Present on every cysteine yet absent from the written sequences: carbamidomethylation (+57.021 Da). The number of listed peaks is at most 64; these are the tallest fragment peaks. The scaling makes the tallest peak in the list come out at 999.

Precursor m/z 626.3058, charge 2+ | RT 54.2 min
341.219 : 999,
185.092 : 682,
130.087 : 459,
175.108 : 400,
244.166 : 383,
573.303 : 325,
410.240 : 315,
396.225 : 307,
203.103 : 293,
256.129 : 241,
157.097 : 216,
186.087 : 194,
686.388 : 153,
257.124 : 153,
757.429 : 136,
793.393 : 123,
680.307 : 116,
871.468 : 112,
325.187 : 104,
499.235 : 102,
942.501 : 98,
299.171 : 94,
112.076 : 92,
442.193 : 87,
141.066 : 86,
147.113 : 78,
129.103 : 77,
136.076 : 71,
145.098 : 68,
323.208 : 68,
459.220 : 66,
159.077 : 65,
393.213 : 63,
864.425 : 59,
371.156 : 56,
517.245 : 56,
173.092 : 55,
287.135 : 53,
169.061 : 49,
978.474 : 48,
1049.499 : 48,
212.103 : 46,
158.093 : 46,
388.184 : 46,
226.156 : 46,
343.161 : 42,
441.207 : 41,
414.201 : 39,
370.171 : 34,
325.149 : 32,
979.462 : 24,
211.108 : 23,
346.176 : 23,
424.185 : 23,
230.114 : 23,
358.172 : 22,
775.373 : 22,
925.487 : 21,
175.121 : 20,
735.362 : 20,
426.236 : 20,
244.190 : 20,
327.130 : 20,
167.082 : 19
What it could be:
1. TTANAIYCP[Oxidation]PK [favoured]
Observed mass: 1250.597 Da
Peaks accounted for: 147.113 y1 | 244.166 y2 | 517.245 y4 | 680.307 y5 | 793.393 y6 | 864.425 y7 | 978.474 y8 | 1049.499 y9 | 203.103 b2 | 388.184 b4 | 459.220 b5 | 735.362 b7 | 129.103 y1-H2O | 130.087 y1-NH3 | 226.156 y2-H2O | 499.235 y4-H2O | 185.092 b2-H2O | 256.129 b3-H2O | 370.171 b4-H2O | 371.156 b4-NH3 | 441.207 b5-H2O | 442.193 b5-NH3 | 175.108 a2 | 145.098 int(TA-CO) | 158.093 int(AN-CO) | 173.092 int(TA) | 186.087 int(AN) | 211.108 int(P[Oxidation]P) | 257.124 int(ANA) | 287.135 int(TAN) | 299.171 int(NAI) | 358.172 int(TANA) | 136.076 imm. Y

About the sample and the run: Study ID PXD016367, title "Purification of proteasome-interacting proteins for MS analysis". The sample comes from Homo sapiens. Sample details: strain: HCT116; material: cells; genotype: PSMD6-EGFP-3xFLAG knock-in (homozygous); treatment: formaldehyde cross-linking 0.2%; extract: anti-FLAG pull-down, FLAG peptide elution. Protease for the digest: trypsin. Spectra from Q Exactive, fragmentation method HCD.